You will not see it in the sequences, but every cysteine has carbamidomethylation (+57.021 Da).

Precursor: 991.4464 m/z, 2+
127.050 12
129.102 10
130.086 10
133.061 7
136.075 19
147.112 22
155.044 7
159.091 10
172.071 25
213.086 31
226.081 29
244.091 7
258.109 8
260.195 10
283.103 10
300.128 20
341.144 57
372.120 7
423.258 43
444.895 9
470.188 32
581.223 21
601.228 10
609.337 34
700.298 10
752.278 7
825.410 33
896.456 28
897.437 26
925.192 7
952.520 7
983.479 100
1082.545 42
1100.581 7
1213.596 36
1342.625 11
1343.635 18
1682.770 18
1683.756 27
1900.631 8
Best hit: GNQPDQEMVSASEWYLK
Probability correct: 0.99
Alternative assignments: -
Monoisotopic mass: 1980.8887 Da
Precursor mass error: -5.3 ppm
Protein match: 4-hydroxyphenylpyruvate dioxygenase (HPD, P32754)
Position in protein: 186-202
Neutral mass: 1980.878 Da
What each peak is:
127.050 12 n/a
129.102 10 y1-H2O
130.086 10 y1-NH3
133.061 7 n/a
136.075 19 imm Y
147.112 22 y1
155.044 7 b2-NH3
159.091 10 imm W
172.071 25 b2
213.086 31 int. PD
226.081 29 n/a
244.091 7 int. DQ
258.109 8 int. QE
260.195 10 y2
283.103 10 b3-NH3
300.128 20 b3
341.144 57 int. QPD
372.120 7 n/a
423.258 43 y3
444.895 9 n/a
470.188 32 int. PDQE
581.223 21 n/a
601.228 10 int. PDQEM
609.337 34 y4
700.298 10 int. PDQEMV
752.278 7 b7-NH3
825.410 33 y6
896.456 28 y7
897.437 26 n/a
925.192 7 n/a
952.520 7 n/a
983.479 100 y8
1082.545 42 y9
1100.581 7 n/a
1213.596 36 y10
1342.625 11 y11
1343.635 18 y11 13C
1682.770 18 y14
1683.756 27 n/a
1900.631 8 n/a

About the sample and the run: Taxonomy: Homo sapiens. Spectra were acquired by HCD fragmentation.